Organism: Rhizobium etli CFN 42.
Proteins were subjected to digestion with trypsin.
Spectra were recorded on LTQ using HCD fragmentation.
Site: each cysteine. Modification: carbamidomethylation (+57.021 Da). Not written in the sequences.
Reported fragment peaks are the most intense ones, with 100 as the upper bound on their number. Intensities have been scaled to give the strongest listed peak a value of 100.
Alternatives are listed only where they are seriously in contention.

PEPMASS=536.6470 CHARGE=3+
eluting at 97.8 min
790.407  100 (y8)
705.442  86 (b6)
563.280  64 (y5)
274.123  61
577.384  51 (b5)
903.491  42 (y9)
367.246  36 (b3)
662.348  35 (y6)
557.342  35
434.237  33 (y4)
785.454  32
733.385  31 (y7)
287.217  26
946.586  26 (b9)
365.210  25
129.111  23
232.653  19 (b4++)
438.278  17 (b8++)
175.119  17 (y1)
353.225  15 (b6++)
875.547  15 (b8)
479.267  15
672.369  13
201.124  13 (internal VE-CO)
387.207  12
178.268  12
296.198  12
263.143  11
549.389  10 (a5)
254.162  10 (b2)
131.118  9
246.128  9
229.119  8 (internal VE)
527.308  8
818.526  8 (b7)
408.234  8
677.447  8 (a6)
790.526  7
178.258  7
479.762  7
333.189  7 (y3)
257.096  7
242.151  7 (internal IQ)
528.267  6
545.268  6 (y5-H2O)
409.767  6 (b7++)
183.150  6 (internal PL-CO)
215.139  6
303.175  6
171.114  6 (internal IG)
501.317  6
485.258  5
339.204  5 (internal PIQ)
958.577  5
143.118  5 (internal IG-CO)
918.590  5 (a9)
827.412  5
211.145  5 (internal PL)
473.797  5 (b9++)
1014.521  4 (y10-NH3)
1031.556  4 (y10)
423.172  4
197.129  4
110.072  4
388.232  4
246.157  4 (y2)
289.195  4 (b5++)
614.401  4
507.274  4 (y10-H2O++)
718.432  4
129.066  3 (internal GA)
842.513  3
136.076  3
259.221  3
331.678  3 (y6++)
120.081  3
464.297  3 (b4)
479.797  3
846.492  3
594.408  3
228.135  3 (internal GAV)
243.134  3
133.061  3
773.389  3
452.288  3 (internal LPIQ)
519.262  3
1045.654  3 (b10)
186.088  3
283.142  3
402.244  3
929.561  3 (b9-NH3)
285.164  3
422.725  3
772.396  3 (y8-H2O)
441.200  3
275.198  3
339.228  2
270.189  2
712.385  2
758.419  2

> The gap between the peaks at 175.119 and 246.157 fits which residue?
Difference 71.038, in line with alanine (A) (residue mass 71.037).

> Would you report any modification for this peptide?
No reportable modification.

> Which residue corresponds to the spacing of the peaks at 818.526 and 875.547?
Gap: 57.021 | Match: glycine (G) | Residue mass: 57.021

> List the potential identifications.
{"RPLPIQIGAVETSAR": 0.99}

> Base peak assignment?
m/z: 790.407 | Ion: y8 | Description: the last 8 residues (GAVETSAR), charge 1+

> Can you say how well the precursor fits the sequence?
A theoretical m/z of 536.6458 puts the error at +2.3 ppm.